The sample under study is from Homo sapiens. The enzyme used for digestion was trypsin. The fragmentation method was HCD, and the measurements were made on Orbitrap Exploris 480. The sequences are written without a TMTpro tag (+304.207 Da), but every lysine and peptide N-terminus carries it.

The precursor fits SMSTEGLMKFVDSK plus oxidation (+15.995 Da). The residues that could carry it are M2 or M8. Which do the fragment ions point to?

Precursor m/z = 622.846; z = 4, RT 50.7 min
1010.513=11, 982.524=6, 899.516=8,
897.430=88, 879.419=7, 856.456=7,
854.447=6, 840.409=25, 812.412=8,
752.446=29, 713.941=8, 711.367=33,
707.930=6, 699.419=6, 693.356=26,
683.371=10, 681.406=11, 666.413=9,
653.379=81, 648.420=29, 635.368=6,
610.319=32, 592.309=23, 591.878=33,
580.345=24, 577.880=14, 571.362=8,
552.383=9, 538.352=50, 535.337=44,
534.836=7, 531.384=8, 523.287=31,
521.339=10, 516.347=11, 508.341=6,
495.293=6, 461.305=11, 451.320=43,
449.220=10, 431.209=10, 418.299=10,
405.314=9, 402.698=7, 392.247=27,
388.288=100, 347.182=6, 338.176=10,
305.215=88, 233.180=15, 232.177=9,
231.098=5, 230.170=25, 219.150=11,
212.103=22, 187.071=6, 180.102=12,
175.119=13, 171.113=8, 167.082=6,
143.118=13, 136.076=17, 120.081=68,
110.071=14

b3+ at 610.319, b4+ at 711.367 and b6+ at 897.430 can be matched with the modification on M8, but not with it on M2. M8 carries the modification: SMSTEGLM[+15.9949]KFVDSK.

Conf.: almost certain
Peak assignments:
120.081 → imm. F
143.118 → int(GL-CO)
171.113 → int(GL)
187.071 → int(EG)
231.098 → int(TE)
305.215 → intact tag
392.247 → b1+
451.320 → y1+
495.293 → a2+
523.287 → b2+
538.352 → y2+
580.345 → int(M[+15.9949]K)
592.309 → b3-H2O+
610.319 → b3+
635.368 → y3-H2O+
653.379 → y3+
666.413 → y6++
683.371 → a4+
693.356 → b4-H2O+
711.367 → b4+
752.446 → y4+
812.412 → a5+
840.409 → b5+
879.419 → b6-H2O+
897.430 → b6+
899.516 → y5+
982.524 → a7+
1010.513 → b7+